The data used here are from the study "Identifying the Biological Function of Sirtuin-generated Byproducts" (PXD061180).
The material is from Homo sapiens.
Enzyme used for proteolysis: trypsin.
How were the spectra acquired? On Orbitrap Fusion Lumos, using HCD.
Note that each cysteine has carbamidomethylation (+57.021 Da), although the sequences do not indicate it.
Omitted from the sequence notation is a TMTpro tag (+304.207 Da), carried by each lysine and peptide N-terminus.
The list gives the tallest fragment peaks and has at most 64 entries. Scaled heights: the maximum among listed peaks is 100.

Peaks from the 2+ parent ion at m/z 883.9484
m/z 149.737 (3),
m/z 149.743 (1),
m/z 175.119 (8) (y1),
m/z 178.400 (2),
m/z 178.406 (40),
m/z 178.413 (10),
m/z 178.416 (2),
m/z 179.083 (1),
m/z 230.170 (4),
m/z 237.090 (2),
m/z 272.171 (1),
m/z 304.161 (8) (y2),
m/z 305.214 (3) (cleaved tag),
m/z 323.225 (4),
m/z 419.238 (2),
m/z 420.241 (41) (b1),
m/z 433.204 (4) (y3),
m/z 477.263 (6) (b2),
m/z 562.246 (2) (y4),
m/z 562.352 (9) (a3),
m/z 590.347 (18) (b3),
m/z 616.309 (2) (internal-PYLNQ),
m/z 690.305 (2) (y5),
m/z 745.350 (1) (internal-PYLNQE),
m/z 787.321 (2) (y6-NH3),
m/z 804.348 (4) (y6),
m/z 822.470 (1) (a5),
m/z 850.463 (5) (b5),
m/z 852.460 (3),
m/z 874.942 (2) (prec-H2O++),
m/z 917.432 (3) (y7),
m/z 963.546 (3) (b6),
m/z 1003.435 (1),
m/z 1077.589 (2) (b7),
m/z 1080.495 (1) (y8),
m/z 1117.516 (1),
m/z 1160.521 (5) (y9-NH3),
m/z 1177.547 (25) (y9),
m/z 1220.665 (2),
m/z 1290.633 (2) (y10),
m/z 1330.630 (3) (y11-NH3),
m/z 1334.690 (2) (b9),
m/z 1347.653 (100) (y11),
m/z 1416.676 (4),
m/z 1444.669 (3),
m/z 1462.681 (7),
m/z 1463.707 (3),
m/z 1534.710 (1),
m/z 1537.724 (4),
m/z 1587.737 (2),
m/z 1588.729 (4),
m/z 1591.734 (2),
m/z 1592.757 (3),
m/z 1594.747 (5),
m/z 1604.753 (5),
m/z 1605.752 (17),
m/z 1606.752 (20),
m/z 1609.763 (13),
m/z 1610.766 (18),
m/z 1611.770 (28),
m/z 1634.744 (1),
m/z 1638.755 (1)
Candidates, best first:
- N(deam)GIPYLNQEEER (99%)
Mods: deamidation on N1
Chemical formula: C70[13C]7H120N18[15N]2O27
Calculated monoisotopic mass: 1765.8807 Da
Intensity explained: 55%
Backbone bonds with an ion: 11 of 11
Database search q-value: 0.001
From protein: Poly(A)-specific ribonuclease PARN (PARN, O95453)
Taxon: Homo sapiens